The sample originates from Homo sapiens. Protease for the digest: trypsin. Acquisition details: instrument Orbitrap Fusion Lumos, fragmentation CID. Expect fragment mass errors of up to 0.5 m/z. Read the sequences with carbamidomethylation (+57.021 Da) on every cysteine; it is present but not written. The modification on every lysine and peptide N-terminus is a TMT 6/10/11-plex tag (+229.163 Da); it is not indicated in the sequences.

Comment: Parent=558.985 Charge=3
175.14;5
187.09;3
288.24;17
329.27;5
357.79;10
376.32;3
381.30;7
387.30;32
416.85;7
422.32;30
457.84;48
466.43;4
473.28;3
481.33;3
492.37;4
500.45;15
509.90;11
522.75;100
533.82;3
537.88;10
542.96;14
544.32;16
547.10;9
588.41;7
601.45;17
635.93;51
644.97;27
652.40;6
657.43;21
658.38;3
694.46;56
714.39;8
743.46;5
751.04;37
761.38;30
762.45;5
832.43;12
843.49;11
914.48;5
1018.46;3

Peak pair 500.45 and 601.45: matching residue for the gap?
The interval measures 101.00 and matches threonine (T), residue mass 101.05.

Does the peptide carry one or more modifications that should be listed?
None.

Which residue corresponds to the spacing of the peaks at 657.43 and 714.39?
The residue mass of glycine (G) is 57.02, which matches the gap of 56.96.

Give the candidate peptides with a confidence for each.
SGVALGEACTIVLR 99%

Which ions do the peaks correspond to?
175.14: y1+
288.24: y2+
329.27: b5++
357.79: b6++
381.30: y6++
387.30: y3+
416.85: y7++
422.32: b7++
457.84: b8++
473.28: b3+
481.33: y8++
500.45: y4+
509.90: y9++
537.88: b9++
544.32: b4+
588.41: b10++
601.45: y5+
635.93: b11-H2O++
644.97: b11++
657.43: b5+
658.38: b5+ iso1
694.46: b12++
714.39: b6+
743.46: y6-H2O+
751.04: b13++
761.38: y6+
762.45: y6+ iso1
832.43: y7+
843.49: b7+
914.48: b8+
1018.46: y9+

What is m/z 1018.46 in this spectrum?
m/z 1018.46: y9+, the last 9 residues (GEACTIVLR), charge 1+.

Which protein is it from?
T-complex protein 1 subunit beta (CCT2, P78371), residues 363 to 376.

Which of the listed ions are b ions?
b3, b4, b5, b6, b7, b8, b9, b10, b11, b12 and b13.